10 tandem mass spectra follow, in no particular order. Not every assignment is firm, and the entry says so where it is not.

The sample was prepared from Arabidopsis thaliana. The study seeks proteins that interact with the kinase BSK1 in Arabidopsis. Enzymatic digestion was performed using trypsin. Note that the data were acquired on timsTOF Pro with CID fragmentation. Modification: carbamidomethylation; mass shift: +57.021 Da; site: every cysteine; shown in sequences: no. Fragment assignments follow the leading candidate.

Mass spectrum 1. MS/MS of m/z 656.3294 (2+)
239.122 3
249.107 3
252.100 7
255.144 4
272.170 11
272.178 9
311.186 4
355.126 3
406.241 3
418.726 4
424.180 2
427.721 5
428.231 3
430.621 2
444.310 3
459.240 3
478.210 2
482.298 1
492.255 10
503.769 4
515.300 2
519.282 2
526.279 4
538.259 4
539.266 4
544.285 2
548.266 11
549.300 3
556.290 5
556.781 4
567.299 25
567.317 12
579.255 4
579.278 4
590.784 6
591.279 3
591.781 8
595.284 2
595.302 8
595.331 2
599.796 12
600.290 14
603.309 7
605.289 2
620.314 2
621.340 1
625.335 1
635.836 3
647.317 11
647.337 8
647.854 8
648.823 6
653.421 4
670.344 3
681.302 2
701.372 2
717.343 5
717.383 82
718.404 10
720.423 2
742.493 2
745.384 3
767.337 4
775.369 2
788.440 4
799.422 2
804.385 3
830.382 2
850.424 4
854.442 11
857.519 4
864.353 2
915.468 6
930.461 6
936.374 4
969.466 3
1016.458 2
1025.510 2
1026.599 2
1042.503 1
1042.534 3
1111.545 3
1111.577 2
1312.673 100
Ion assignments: 717.383 [y6], 567.299 [a5], 599.796 [y10++], 647.317 [precursor-H2O++], 854.442 [y7], 492.255 [y8++], 603.309 [y5-NH3], 590.784 [y10-H2O++], 427.721 [y7++], 418.726 [y7-H2O++], 591.279 [y10-NH3++], 1111.545 [y9], 595.284 [b5], 775.369 [b7-H2O], 519.282 [y4], 620.314 [y5]
ID: ISQEHPTACLR [0.95]
Formula: C54H90N18O18S
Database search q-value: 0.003
Stretches of unproven order: A8-R11

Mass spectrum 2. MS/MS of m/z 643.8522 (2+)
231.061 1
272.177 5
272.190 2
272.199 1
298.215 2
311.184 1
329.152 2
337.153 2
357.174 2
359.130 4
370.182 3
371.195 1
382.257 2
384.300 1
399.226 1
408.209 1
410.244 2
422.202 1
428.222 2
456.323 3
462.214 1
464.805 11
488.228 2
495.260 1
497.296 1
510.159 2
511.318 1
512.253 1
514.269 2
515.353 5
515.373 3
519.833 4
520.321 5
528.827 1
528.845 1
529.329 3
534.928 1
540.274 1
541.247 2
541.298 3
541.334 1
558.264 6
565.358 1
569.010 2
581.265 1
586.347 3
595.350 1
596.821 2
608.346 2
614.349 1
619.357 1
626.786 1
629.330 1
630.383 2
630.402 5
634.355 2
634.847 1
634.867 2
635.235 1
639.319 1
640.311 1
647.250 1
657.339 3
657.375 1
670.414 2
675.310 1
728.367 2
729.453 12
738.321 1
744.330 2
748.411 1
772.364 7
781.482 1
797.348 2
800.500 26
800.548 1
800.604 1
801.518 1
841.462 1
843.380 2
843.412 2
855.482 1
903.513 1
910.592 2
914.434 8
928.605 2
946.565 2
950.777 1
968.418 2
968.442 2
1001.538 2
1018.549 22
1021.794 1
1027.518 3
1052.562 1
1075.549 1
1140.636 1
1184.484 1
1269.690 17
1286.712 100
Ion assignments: 800.500 [y8], 729.453 [y7], 914.434 [b9], 520.321 [y10-NH3++], 515.353 [y5], 1027.518 [b10], 586.347 [y11++], 630.383 [y6], 843.380 [b8], 422.202 [b8++], 634.847 [precursor-H2O++], 231.061 [b2], 528.827 [y10++], 639.319 [b6-H2O]
ID: DDQKAVDAALIK [0.99]
Formula: C55H95N15O20
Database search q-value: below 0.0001
Stretches of unproven order: Q3-K4, I11-K12

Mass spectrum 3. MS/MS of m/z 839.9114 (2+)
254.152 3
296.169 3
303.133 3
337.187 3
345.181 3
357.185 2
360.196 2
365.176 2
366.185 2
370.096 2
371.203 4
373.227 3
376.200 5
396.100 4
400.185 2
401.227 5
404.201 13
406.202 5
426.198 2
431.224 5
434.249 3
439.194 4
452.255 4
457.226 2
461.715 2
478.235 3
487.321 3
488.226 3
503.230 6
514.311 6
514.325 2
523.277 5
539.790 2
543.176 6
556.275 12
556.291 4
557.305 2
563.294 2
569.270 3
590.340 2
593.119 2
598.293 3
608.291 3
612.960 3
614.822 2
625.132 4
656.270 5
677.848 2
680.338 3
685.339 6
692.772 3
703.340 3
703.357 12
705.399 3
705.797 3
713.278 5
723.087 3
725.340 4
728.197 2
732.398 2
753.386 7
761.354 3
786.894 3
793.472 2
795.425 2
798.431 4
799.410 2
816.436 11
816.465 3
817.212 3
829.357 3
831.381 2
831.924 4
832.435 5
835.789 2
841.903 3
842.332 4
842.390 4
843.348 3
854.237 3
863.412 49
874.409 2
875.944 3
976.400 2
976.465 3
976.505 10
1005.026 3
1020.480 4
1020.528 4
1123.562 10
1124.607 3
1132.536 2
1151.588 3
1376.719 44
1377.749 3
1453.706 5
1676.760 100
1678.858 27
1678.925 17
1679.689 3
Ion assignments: 863.412 [y7], 1376.719 [y12], 556.275 [b6], 816.436 [b8], 1123.562 [y9], 514.311 [internal PGVFI], 685.339 [b7-H2O], 523.277 [y4], 376.200 [y3], 798.431 [b8-H2O], 439.194 [b5-H2O], 303.133 [b3], 680.338 [y12-NH3++], 254.152 [internal PGV], 976.465 [y8], 703.340 [b7], 400.185 [b4], 799.410 [b8-NH3]
ID: SSQPGVFIPNEFSNR [0.90]
Formula: C74H111N21O24
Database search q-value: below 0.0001
Stretches of unproven order: S1-Q3, G5-V6, P9-E11, S13-R15

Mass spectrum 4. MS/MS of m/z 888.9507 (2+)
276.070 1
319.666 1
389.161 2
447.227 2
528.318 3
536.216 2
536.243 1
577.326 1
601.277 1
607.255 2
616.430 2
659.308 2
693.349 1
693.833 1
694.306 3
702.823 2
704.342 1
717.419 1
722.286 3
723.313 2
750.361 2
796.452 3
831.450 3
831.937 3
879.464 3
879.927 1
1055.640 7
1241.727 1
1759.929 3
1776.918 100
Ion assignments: 1776.918 [precursor], 1055.640 [y10], 831.450 [y15++], 528.318 [y10++], 722.286 [b6], 694.306 [b13-NH3++], 702.823 [b13++], 659.308 [b12++], 389.161 [b3], 536.216 [b4], 607.255 [b5], 750.361 [b14-H2O++], 276.070 [b2], 577.326 [y11-NH3++]
ID: DCLFADPARDGVSLLK [0.90]
Formula: C77H125N21O25S
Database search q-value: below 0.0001
Stretches of unproven order: P7-V12, L14-K16

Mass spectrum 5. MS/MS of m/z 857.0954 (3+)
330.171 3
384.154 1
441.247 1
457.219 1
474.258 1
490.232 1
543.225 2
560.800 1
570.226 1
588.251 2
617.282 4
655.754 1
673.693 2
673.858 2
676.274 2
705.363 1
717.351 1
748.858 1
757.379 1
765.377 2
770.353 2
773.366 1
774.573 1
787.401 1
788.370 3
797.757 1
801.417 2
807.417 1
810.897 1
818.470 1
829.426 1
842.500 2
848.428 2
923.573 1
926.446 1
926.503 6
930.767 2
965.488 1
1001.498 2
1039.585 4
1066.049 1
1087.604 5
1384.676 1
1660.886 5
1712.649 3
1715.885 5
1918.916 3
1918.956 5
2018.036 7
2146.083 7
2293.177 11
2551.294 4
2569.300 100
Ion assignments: 2146.083 [y20], 1087.604 [y10], 1918.916 [y18], 673.858 [y13++], 770.353 [b14++]
ID: YIFQVEEGKEGSDGRPSVGPVYR [0.60]

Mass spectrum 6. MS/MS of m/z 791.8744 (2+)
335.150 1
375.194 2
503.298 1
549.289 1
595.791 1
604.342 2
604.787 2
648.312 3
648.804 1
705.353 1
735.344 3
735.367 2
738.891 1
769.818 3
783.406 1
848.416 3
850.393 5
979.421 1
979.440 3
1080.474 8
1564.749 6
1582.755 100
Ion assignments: 1582.755 [precursor], 1080.474 [y9], 850.393 [y7], 735.344 [y6], 848.416 [b8], 648.312 [y11++], 604.342 [b6], 375.194 [b4], 604.787 [y10++], 595.791 [y10-H2O++], 979.421 [y8], 335.150 [y2], 549.289 [y4]
ID: SSLSKTEDGETLCR [0.90]
Formula: C62H107N19O27S
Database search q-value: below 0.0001
Stretches of unproven order: S1-L3, G9-E10, T11-L12, C13-R14

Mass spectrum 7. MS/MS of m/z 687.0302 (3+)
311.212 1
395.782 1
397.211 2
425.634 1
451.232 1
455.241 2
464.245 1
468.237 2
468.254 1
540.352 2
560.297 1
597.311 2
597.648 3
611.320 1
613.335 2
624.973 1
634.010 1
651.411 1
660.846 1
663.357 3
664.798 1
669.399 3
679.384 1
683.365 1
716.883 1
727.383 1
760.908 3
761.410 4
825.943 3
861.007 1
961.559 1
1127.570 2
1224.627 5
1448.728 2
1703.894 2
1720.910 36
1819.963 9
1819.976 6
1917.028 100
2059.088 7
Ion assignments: 1917.028 [y18], 1720.910 [y16], 1819.963 [y17], 2059.088 [precursor], 1224.627 [y11], 761.410 [y14++ iso1], 663.357 [y19+++], 669.399 [y6], 760.908 [y14++], 540.352 [y5], 397.211 [internal PVAE], 1703.894 [y16-NH3], 1127.570 [y10], 455.241 [y8-H2O++], 464.245 [y8++], 468.254 [internal PVAEA], 716.883 [y13-NH3++]
ID: AAPVAEAPKPAEEEEAPKPK [0.90]
Formula: C91H147N23O31
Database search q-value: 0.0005
Stretches of unproven order: A5-E6, A7-K9, A11-E12, A16-K20

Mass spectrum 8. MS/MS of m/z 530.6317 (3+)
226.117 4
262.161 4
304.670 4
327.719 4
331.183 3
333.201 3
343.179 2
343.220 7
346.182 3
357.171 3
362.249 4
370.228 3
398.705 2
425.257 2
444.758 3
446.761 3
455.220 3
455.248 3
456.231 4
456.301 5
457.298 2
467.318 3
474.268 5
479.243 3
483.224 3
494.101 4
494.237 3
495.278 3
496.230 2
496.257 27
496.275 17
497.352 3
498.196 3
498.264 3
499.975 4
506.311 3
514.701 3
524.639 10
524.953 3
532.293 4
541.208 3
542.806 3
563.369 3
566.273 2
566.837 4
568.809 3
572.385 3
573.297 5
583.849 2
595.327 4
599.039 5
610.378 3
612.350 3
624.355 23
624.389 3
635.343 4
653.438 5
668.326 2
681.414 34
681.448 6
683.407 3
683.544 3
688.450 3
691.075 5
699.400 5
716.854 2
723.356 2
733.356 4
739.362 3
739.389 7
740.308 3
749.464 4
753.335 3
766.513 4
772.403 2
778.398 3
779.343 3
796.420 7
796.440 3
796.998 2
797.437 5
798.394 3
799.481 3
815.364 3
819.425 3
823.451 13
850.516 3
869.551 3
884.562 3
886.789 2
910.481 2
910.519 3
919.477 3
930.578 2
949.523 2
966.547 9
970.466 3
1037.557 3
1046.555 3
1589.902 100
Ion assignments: 1589.902 [precursor], 681.414 [b6], 496.257 [y4], 624.355 [y5], 524.639 [precursor-H2O+++], 966.547 [b9], 739.389 [y6], 456.301 [b4], 455.248 [y8++], 612.350 [b11-H2O++], 1037.557 [y9], 778.398 [y7-H2O], 524.953 [precursor-NH3+++], 949.523 [b9-NH3], 398.705 [y7++]
ID: SVRIPQIGDKFSSR [0.99]
Formula: C69H116N22O21
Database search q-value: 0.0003
Stretches of unproven order: S1-I4, F11-R14

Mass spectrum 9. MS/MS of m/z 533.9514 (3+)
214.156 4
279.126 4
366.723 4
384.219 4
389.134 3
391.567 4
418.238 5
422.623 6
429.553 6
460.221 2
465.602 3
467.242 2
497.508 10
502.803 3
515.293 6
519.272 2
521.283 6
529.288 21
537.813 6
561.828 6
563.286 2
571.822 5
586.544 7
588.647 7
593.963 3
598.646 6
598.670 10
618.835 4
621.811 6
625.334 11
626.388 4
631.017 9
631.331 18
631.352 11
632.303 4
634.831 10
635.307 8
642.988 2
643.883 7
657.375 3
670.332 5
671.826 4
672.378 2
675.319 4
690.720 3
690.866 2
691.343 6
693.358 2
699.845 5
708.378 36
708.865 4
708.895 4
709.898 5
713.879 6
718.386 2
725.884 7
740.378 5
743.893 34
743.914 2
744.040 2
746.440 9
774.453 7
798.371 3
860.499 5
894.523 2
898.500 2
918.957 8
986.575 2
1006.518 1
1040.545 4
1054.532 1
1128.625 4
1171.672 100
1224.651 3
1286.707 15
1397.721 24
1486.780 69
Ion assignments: 1171.672 [y10], 1486.780 [y13], 708.378 [y12++], 743.893 [y13++], 1397.721 [y12-H2O], 1286.707 [y11], 537.813 [y9++], 467.242 [b9-H2O++]
ID: LAEDPATRPVFEVR [0.90]
Formula: C71H114N20O22
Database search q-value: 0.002
Stretches of unproven order: A6-R14

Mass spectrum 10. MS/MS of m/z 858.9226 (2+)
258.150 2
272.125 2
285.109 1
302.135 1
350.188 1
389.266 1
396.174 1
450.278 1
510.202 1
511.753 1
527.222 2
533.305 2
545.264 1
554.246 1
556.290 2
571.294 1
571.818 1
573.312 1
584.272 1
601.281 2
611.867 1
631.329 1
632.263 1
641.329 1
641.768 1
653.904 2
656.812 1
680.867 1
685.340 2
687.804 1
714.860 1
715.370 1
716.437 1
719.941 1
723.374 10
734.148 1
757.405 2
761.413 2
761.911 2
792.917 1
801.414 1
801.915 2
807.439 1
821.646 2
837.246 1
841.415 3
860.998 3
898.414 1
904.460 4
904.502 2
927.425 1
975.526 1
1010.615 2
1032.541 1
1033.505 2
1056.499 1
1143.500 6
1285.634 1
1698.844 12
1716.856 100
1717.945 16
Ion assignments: 1716.856 [precursor], 723.374 [y11++], 904.460 [y7], 801.915 [y13++ iso1], 272.125 [b3], 533.305 [y4], 685.340 [b6], 927.425 [b8], 1056.499 [b9], 573.312 [y9++], 801.414 [y13++], 554.246 [b5-H2O], 714.860 [y11-NH3++]
ID: DGVWNLQNEQTKER [0.90]
Formula: C72H113N23O26
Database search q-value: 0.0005
Stretches of unproven order: G2-V3, W4-N5, T11-R14